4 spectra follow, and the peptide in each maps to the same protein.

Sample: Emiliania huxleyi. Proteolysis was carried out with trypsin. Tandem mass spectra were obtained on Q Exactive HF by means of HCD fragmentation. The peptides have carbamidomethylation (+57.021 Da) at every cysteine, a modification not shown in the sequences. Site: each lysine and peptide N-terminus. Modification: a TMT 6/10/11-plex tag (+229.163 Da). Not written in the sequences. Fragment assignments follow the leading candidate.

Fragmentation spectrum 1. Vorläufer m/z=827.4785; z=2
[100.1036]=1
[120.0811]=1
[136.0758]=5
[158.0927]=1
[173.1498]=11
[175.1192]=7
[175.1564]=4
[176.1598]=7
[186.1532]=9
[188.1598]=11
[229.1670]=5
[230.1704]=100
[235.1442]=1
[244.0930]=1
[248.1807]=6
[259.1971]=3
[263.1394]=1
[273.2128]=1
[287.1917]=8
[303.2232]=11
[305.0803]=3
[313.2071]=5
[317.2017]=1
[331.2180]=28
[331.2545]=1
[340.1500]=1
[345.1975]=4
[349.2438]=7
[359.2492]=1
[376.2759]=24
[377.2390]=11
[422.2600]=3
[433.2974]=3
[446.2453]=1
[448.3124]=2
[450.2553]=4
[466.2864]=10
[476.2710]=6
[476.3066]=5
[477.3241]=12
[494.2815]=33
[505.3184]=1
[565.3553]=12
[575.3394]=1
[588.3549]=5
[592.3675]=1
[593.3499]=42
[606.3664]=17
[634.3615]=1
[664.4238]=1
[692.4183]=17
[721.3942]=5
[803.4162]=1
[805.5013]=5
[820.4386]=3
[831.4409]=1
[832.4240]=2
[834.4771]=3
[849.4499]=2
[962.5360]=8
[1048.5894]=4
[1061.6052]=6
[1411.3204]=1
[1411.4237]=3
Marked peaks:
376.2759	y1
477.3241	y2
606.3664	y3
721.3942	y4
849.4499	y5
962.5360	y6
1061.6052	y7
331.2180	b1
494.2815	b2
593.3499	b3
692.4183	b4
805.5013	b5
1048.5894	b7
359.2492	y1-NH3
588.3549	y3-H2O
831.4409	y5-H2O
832.4240	y5-NH3
476.2710	b2-H2O
575.3394	b3-H2O
303.2232	a1
466.2864	a2
565.3553	a3
664.4238	a4
235.1442	internal-YV-CO
244.0930	internal-QD
263.1394	internal-YV
136.0758	Y immonium
230.1704	whole tag
Match: TYVVLQDETK (near certain)

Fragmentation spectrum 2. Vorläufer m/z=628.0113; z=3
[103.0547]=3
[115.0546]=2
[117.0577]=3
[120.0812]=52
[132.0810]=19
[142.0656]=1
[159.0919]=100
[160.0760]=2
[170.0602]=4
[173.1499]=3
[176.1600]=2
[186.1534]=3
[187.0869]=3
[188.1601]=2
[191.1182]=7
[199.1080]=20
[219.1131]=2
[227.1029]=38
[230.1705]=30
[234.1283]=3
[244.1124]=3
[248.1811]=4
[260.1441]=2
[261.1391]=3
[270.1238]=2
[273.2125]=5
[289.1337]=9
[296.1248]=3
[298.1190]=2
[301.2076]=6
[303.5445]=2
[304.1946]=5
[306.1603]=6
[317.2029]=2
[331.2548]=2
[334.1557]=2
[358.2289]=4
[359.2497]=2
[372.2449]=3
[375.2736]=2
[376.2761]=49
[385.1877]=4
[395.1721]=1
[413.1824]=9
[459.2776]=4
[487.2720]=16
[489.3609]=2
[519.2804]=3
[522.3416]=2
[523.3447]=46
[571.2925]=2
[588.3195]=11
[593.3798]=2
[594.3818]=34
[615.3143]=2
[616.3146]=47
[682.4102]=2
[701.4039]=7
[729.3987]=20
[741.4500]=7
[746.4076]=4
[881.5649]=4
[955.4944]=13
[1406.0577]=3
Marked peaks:
376.2761	y1
523.3447	y2
594.3818	y3
741.4500	y4
301.2076	b1
358.2289	b2
487.2720	b3
616.3146	b4
729.3987	b5
955.4944	b7
359.2497	y1-NH3
273.2125	a1
459.2776	a3
588.3195	a4
701.4039	a5
191.1182	internal-FA-CO
199.1080	internal-PE-CO
219.1131	internal-FA
227.1029	internal-PE
306.1603	internal-WF-CO
334.1557	internal-WF
395.1721	internal-PEW-H2O
413.1824	internal-PEW
120.0812	F immonium
159.0919	W immonium
230.1705	whole tag
Match: AGEEIPEWFAFK (near certain)

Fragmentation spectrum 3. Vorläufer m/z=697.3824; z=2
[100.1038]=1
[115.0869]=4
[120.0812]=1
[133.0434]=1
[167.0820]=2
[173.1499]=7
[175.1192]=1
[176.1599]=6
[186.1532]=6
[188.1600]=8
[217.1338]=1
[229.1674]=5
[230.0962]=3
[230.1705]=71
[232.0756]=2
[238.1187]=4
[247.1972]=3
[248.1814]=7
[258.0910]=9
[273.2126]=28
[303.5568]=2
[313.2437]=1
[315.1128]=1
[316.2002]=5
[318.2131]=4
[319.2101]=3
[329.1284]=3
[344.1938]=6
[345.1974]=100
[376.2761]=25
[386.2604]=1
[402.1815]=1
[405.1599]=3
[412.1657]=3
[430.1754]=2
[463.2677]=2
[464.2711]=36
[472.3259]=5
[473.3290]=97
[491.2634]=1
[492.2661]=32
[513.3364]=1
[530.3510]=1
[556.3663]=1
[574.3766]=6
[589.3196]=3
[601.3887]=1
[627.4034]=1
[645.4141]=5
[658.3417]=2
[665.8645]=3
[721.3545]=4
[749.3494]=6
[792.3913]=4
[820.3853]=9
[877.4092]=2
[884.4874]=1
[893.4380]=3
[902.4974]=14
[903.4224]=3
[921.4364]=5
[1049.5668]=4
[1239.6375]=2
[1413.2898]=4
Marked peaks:
376.2761	y1
473.3290	y2
574.3766	y3
645.4141	y4
902.4974	y6
1049.5668	y7
345.1974	b1
492.2661	b2
589.3196	b3
749.3494	b4
820.3853	b5
921.4364	b6
556.3663	y3-H2O
627.4034	y4-H2O
884.4874	y6-H2O
903.4224	b6-H2O
464.2711	a2
721.3545	a4
792.3913	a5
893.4380	a6
230.0962	internal-PC-CO
232.0756	internal-CA
258.0910	internal-PC
329.1284	internal-PCA
405.1599	internal-FPC
430.1754	internal-PCAT
120.0812	F immonium
133.0434	C(cam) immonium
230.1705	whole tag
Match: DFPCATPK (near certain)

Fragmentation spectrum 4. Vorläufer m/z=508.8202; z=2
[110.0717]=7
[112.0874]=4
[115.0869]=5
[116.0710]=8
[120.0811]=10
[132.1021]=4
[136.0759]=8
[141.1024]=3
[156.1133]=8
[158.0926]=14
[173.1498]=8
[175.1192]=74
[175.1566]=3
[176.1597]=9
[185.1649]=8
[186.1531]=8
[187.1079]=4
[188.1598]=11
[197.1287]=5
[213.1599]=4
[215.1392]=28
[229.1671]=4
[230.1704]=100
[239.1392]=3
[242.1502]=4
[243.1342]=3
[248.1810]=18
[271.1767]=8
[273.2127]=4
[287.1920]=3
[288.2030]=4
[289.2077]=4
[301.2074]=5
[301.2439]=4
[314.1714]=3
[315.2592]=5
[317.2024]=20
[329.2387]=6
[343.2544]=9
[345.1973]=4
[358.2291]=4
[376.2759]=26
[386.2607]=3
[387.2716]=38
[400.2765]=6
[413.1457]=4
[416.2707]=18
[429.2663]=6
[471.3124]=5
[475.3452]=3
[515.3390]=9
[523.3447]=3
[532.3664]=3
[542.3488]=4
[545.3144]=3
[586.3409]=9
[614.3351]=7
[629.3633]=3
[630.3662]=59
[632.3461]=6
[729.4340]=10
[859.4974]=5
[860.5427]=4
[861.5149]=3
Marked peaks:
175.1192	y1
288.2030	y2
387.2716	y3
317.2024	b1
416.2707	b2
515.3390	b3
630.3662	b4
729.4340	b5
158.0926	y1-NH3
271.1767	y2-NH3
289.2077	a1
314.1714	internal-VVD
112.0874	R-NH3 immonium
230.1704	whole tag
Match: SVVDVLR (near certain)

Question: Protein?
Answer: sulfate adenylyltransferase (EMIHUDRAFT_415495, R1DAZ7).

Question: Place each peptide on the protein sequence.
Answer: DFPCATPK (188-195), TYVVLQDETK (261-270), AGEEIPEWFAFK (390-401), SVVDVLR (402-408).

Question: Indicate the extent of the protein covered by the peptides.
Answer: Residues covered: 37; residues in the protein: 412; coverage: 9%.